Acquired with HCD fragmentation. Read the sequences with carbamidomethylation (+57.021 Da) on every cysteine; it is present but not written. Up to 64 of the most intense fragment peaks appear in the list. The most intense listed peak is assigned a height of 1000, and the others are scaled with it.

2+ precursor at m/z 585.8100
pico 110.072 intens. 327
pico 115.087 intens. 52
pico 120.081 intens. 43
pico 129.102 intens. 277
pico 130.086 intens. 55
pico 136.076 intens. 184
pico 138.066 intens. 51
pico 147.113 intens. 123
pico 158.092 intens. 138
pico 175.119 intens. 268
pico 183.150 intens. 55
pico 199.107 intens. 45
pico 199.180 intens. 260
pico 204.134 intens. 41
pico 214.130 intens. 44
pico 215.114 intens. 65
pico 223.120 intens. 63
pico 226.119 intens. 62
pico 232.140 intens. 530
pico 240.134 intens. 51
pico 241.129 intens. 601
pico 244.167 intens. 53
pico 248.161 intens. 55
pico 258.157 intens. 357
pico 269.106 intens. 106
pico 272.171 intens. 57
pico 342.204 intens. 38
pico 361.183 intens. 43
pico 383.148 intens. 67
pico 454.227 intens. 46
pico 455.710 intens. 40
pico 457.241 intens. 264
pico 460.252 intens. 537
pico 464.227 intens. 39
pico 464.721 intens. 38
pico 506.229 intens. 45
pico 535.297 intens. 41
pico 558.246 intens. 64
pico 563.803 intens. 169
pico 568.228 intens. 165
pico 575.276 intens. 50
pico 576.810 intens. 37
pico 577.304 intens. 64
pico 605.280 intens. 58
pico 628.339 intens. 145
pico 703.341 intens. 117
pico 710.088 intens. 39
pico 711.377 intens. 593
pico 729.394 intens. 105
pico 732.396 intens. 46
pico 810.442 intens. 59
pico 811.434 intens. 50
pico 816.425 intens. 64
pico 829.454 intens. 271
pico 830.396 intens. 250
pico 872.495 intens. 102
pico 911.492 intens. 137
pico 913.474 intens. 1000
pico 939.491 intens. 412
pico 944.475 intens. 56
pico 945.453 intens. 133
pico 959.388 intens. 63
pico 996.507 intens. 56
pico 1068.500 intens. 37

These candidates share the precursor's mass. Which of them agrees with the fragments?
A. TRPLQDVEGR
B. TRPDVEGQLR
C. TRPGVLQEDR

A = TRPLQDVEGR.

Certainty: 0.90
Fragment matches:
  158.092 y1-NH3
  175.119 y1
  214.130 y2-H2O
  215.114 y2-NH3
  232.140 y2
  241.129 b2-NH3
  258.157 b2
  361.183 y3
  454.227 internal PLQD
  457.241 y8^2
  460.252 y4
  535.297 y9^2
  558.246 y5-NH3
  575.276 y5
  576.810 precursor-H2O^2
  577.304 precursor-NH3^2
  703.341 y6
  711.377 b6
  810.442 b7
  816.425 y7
  911.492 a8
  913.474 y8
  939.491 b8
  996.507 b9